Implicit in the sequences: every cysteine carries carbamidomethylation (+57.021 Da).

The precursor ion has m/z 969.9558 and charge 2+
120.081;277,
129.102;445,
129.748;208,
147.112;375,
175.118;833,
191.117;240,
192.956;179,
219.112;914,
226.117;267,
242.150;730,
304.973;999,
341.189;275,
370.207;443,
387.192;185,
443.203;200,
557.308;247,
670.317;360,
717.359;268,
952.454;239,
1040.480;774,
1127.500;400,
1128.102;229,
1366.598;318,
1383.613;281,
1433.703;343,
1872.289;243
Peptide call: IQQWQQSPCIAEEHGK (firm, 99%)
Modified residues: only the fixed ones
Elemental formula: C83H127N25O27S
Calculated monoisotopic mass: 1937.9054 Da
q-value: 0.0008
Protein: CXXC-type zinc finger protein 1 (Cxxc1, Q9CWW7)
Location: 416-431
Taxon: Mus musculus
Neutral mass: 1937.897 Da
Residues whose order the peaks leave open: I1-Q2, P8-I10, A11-E13, H14-G15
Peak labels: 1040.48 -> y9, 242.15 -> b2, 129.10 -> y1-H2O, 370.21 -> b3, 1127.50 -> y10, 147.11 -> y1, 670.32 -> y6, 1366.60 -> y12-NH3, 1383.61 -> y12, 341.19 -> y3, 443.20 -> internal-QQW

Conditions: Organism of origin: Mus musculus. The sample: material: male germ cells; fraction: fraction 1. Digestion: trypsin. Fragmentation: HCD; instrument: Q Exactive HF.